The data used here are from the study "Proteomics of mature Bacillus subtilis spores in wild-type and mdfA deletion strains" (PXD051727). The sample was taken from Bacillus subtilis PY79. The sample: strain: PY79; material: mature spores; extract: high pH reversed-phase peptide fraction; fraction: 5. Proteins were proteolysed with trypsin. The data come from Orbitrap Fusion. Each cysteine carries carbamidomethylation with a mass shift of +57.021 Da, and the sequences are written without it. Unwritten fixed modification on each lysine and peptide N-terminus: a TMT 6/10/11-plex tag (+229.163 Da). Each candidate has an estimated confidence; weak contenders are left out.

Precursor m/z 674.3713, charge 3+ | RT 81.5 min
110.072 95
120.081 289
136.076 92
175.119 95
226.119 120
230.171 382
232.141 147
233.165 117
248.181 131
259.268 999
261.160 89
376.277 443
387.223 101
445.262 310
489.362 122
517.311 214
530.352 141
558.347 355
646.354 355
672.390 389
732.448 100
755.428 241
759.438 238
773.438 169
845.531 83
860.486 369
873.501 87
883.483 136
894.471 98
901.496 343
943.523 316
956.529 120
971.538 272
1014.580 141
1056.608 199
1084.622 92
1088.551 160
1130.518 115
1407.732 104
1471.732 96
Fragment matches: 175.119 y1 +R; 517.311 y5; 646.354 y6 +E; 759.438 y7 +I; 860.486 y8 +T; 445.262 b2 +TN; 558.347 b3 +I; 672.390 b4 +N; 773.438 b5 +T; 901.496 b6 +Q; 1014.580 b7 +L; 943.523 y9-CH4SO; 1056.608 y10-CH4SO; 755.428 b5-H2O; 883.483 b6-H2O; 530.352 a3; 873.501 a6; 230.171 cleaved tag
Match: TNINTQLM(+15.99)TIEAAVTR [near certain, 99%]
Modified residues: oxidation on M8
Molecular formula: C82[13C]4H150N23[15N]O29S
Calculated mass: 2020.0826 Da
Intensity explained: 53%
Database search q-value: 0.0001
Source protein: Alpha-galactosidase (melA, O34645)
Protein positions: 374-389
Protein's organism: Bacillus subtilis
Measured neutral mass: 2020.092 Da
Stretches of unproven order: T1-N2, A12-T15